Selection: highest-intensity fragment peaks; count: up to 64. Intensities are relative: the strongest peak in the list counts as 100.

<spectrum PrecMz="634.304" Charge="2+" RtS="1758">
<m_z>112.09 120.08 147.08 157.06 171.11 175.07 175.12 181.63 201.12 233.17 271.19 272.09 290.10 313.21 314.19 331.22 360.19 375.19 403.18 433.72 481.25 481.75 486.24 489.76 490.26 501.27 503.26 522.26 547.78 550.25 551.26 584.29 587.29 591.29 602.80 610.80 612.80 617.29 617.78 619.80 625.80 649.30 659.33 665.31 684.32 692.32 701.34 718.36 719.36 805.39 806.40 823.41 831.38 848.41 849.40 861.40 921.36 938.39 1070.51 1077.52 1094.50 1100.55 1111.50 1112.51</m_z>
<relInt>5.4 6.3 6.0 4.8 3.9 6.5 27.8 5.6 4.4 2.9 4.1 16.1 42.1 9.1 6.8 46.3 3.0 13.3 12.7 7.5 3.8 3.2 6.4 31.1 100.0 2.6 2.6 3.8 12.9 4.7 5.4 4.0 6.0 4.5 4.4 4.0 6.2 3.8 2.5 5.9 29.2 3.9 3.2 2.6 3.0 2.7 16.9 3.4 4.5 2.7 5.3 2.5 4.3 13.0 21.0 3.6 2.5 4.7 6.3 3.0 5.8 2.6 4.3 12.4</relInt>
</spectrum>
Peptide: SSDLFNTGDRR
Probability: 99%
Runners-up: none
Modified residues: none
Formula: C51H82N18O20
Intensity explained: 47%
Precursor neutral mass: 1266.593 Da
Stretches of unproven order: N6-T7, G8-D9
Assignments:
175.12  y1
331.22  y2
503.26  y4
718.36  y6
489.76  y8(2+)
175.07  b2
290.10  b3
403.18  b4
550.25  b5
313.21  y2-H2O
314.19  y2-NH3
486.24  y4-NH3
587.29  y5-NH3
701.34  y6-NH3
848.41  y7-NH3
157.06  b2-H2O
272.09  b3-H2O
147.08  a2
375.19  a4
522.26  a5
112.09  immonium R-NH3
120.08  immonium F

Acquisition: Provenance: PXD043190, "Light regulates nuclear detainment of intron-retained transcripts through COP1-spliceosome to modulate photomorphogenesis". Organism of origin: Arabidopsis thaliana. Recorded for this sample: genotype: DCS3 overexpression (HA tag); treatment: immunoprecipitation bait DCS3 (HA tag). Enzymatic digestion was performed using trypsin. The instrument in this experiment was Orbitrap Fusion; ions were fragmented by HCD.